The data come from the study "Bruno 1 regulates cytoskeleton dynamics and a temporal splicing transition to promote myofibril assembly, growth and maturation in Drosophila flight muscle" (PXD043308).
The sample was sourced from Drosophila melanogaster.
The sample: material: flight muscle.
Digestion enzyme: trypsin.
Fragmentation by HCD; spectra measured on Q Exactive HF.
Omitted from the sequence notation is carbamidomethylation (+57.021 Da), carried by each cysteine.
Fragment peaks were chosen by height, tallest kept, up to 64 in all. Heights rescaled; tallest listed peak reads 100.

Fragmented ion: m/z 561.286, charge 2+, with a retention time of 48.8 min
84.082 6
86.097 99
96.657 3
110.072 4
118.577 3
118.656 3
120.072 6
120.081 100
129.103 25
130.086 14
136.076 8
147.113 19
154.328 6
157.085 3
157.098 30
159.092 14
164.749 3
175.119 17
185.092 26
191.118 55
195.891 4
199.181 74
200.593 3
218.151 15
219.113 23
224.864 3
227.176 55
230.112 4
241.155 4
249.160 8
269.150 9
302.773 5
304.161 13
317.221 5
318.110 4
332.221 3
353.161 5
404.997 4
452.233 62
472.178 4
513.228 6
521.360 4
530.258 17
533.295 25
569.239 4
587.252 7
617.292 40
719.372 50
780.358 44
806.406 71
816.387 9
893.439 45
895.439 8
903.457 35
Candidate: FAPSWSEVAK
Confidence in the match: 0.99
Mods: none
Chemical formula: C53H76N12O15
Calculated mass: 1120.5553 Da
Explained intensity: 51%
Bond coverage: 7 of 9
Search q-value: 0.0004
Observed mass: 1120.557 Da
Interpreted peaks:
Imm-F 120.081
y7 806.406
y8(2+) 452.233
a2 191.118
y6 719.372
y8 903.457
internal-PS-CO 157.098
internal-PS 185.092
y5 533.295
y1-H2O 129.103
b2 219.113
y1 147.113
y2 218.151
Imm-W 159.092
y1-NH3 130.086
Imm-K-NH3 84.082
y3 317.221
Looks chimeric with: LLLYSPEER (2+), giving y1 175.119, b2 227.176, y2 304.161, y4 530.258, y5 617.292, y6 780.358, y7 893.439